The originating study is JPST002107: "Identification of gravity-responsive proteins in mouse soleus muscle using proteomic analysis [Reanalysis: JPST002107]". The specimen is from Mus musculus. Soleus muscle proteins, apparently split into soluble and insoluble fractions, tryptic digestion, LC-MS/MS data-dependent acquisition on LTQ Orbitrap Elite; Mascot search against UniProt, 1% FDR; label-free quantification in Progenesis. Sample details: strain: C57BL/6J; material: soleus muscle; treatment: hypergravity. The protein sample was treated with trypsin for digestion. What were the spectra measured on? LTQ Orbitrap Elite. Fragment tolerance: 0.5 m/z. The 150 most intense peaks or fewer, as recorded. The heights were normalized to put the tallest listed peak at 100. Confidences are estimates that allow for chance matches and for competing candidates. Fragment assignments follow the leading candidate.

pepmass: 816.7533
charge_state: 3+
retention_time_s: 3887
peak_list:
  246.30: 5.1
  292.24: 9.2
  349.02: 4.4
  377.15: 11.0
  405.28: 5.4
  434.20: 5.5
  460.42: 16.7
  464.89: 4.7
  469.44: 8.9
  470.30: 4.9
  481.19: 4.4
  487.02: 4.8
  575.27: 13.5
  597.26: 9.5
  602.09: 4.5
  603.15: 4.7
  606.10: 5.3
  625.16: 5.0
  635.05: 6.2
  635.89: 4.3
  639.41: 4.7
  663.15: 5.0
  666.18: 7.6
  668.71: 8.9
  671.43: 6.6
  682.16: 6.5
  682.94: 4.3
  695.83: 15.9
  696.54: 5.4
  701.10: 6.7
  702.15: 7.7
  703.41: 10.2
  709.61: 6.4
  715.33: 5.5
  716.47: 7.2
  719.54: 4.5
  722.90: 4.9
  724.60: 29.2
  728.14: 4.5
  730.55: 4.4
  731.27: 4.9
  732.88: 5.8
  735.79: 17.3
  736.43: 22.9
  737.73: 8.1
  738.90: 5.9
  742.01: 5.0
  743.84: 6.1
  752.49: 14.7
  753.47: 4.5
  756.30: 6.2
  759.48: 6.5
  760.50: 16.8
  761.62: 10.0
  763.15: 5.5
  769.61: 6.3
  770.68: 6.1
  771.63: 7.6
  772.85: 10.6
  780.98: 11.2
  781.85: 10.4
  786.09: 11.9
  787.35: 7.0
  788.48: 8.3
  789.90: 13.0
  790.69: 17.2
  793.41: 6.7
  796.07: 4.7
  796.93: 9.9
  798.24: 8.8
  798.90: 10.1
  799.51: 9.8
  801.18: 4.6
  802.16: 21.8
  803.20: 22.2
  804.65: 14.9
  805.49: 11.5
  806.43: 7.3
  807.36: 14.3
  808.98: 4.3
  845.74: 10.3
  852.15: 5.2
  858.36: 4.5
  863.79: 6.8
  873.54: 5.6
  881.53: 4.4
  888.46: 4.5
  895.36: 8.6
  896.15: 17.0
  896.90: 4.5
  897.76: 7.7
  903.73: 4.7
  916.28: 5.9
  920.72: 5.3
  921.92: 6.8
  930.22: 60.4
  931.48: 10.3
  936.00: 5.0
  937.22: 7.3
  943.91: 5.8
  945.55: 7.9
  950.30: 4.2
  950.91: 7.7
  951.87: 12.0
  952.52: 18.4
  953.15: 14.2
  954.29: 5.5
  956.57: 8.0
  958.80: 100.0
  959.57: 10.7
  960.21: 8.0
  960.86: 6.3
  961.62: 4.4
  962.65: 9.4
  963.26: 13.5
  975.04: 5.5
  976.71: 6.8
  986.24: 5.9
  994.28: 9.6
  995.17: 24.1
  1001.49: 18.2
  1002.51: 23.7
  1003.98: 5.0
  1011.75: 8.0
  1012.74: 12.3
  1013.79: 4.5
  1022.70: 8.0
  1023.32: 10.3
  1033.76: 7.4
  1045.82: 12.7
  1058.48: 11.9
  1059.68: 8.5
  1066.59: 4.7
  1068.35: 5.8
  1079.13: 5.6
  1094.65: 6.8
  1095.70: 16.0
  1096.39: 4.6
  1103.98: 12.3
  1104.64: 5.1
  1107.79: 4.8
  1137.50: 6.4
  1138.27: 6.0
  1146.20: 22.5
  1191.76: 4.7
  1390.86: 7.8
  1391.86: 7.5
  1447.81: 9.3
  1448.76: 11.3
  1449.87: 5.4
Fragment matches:
* 246.30 = y2 +AR
* 460.42 = y4 +TI
* 575.27 = y5 +D
* 703.41 = y6 +K
* 597.26 = y10^2
* 695.83 = y12^2 +PT
* 752.49 = y13^2 +L
* 845.74 = y14^2 +E[Carbamidomethyl]
* 958.80 = y16^2 +PE
* 292.24 = b3 +YAG
* 405.28 = b4 +L
* 759.48 = b7 +KPE
* 945.55 = b8 +E[Carbamidomethyl]
* 1058.48 = b9 +L
* 995.17 = b17^2
* 1045.82 = b18^2 +T
* 799.51 = y7-NH3
Ranked matches: {"YAGLKPEE[Carbamidomethyl]LPTC[Carbamidomethyl]ESLKDTIAR": "25%", "YAGLKPEELPTC[Carbamidomethyl]ESLK[Carbamidomethyl]DTIAR": "25%", "YAGLK[Carbamidomethyl]PEELPTC[Carbamidomethyl]ESLKDTIAR": "10%", "other": "40%"}
Same sequence; the site is what is uncertain.